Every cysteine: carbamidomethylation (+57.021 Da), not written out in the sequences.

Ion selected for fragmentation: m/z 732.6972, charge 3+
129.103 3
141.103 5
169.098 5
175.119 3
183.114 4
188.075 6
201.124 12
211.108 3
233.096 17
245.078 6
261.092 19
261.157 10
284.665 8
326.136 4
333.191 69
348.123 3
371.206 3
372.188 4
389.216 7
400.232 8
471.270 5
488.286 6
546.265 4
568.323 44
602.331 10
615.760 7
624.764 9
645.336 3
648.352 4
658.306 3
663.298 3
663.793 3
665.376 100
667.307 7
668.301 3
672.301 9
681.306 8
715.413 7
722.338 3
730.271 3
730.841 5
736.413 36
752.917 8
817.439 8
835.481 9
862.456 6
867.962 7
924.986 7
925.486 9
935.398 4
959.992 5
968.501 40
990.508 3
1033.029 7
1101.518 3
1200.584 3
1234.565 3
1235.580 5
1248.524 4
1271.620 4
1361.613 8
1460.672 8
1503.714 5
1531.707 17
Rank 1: MESNTESRPESLVAPPAPAGR [secure]
Calculated monoisotopic mass: 2195.0641 Da; Precursor mass error: +2.6 ppm; Cleavages seen: 15 of 20; Neutral mass: 2195.070 Da
Peak labels:
int(AP-CO) 141.103
int(AP) 169.098
y1 175.119
int(SL-H2O) 183.114
int(SL) 201.124
a2 233.096
b2 261.092
y6^2 284.665
y7^2 333.191
b3 348.123
y4 400.232
y5 471.270
y6 568.323
b11-H2O^2 615.760
b11^2 624.764
y7-NH3 648.352
y7 665.376
b12-H2O^2 672.301
b12^2 681.306
b13^2 730.841
y8 736.413
y15^2 752.917
y16^2 817.439
y9 835.481
y17^2 867.962
y18^2 924.986
y18^2 iso1 925.486
b8 935.398
y19-NH3^2 959.992
y19^2 968.501
y20^2 1033.029
b11 1248.524
b12 1361.613
b13 1460.672
a14 1503.714
b14 1531.707

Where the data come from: The sample analysed here came from Homo sapiens. Fragmentation was done with HCD.